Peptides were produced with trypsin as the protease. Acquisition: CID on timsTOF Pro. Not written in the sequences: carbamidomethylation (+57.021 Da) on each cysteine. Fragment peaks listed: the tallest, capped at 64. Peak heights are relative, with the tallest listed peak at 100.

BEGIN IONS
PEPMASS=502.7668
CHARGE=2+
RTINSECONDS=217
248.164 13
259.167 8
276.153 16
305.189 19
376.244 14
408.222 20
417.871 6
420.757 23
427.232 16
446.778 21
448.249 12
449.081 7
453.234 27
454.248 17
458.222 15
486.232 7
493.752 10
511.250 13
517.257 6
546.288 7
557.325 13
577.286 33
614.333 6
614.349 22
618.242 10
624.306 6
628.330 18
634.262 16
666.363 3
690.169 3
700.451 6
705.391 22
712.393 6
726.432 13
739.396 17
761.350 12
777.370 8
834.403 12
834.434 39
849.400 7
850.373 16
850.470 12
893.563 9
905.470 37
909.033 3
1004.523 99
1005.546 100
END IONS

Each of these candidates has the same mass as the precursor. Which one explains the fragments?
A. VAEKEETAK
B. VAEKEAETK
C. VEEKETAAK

Result: B, VAEKEAETK. b and y ion matches: 6 for A, 8 for B and 2 for C.

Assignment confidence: 0.99
Assignments:
248.16 y2 +TK
448.25 y4 +AE
577.29 y5 +E
705.39 y6 +K
834.43 y7 +E
905.47 y8 +A
453.23 y8 2+
628.33 b6